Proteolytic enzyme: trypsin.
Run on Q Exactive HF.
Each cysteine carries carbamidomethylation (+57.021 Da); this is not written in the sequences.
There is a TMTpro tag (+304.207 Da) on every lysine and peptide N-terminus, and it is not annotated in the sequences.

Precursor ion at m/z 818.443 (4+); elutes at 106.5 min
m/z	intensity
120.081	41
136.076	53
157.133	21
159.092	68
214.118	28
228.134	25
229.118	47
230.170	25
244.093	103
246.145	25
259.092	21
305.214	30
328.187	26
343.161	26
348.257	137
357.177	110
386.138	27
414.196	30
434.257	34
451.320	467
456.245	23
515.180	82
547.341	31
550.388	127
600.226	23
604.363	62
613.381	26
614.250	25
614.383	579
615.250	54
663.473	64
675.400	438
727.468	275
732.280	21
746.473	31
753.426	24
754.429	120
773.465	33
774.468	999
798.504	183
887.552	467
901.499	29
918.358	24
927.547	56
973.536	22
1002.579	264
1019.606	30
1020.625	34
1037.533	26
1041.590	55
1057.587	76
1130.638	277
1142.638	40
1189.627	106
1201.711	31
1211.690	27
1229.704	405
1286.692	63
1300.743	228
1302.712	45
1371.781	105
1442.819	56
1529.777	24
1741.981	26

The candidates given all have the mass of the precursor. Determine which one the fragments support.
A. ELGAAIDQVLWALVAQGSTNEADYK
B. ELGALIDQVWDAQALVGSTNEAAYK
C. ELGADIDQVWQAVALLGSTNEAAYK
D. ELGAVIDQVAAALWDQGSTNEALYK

D
Matches among the b and y ions: 6 for A, 6 for B, 6 for C and 22 for D.

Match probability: 99%
Peak annotations: {"774.47": "b5", "614.38": "y2", "887.55": "b6", "451.32": "y1", "675.40": "b4", "1229.70": "b9", "1130.64": "b8", "727.47": "y3", "1002.58": "b7", "1300.74": "b10", "798.50": "y4", "357.18": "IDQ internal", "1371.78": "b11", "244.09": "DQ internal", "159.09": "Imm-W", "1286.69": "y9", "604.36": "b3", "1442.82": "b12", "927.55": "y5", "1041.59": "y6", "136.08": "Imm-Y", "229.12": "ID internal", "1142.64": "y7", "434.26": "b1", "1201.71": "a9", "746.47": "a5", "547.34": "b2", "414.20": "DQVA internal", "305.21": "cleaved tag", "214.12": "AAA internal", "1211.69": "b9-H2O", "328.19": "VID internal", "343.16": "DQV internal", "1741.98": "b14", "228.13": "QV internal", "1529.78": "y11", "456.25": "VIDQ internal"}